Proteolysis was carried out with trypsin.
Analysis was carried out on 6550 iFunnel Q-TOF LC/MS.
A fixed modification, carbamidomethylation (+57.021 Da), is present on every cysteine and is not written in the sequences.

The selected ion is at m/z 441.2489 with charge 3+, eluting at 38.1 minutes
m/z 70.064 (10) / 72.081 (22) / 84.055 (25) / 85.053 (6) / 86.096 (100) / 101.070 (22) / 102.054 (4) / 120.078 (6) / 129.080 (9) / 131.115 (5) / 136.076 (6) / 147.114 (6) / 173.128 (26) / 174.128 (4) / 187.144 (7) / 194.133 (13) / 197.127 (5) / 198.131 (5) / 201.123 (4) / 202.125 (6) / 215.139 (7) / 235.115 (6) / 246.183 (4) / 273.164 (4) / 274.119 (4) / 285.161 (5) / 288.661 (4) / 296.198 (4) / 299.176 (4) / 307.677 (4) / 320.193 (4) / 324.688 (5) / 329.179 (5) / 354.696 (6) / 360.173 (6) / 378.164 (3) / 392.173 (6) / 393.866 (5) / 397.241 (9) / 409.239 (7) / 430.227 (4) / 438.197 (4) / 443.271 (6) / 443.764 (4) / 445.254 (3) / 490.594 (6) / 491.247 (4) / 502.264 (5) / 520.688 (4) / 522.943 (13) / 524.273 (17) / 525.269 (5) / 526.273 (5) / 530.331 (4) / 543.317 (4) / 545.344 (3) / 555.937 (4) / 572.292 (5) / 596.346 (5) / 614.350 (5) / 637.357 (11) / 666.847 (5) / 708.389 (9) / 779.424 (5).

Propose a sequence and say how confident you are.
ITTVQAAIDYVK
Conf.: firm
Runners-up: -

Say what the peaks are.
L/I immonium = 86.10 | int. TV-CO = 173.13 | V immonium = 72.08 | Q immonium = 101.07 | y4 = 524.27 | y5 = 637.36 | y6 = 708.39 | b4-H2O = 397.24 | a2 = 187.14 | y3 = 409.24 | b2 = 215.14 | y6(2+) = 354.70 | Y immonium = 136.08 | y1 = 147.11 | int. TVQ = 329.18 | b6-H2O = 596.35 | y7 = 779.42 | b2-H2O = 197.13 | b6 = 614.35 | y2 = 246.18 | int. TV = 201.12 | b5 = 543.32 | int. TTVQ = 430.23 | int. IDYV = 491.25 | int. DYV = 378.16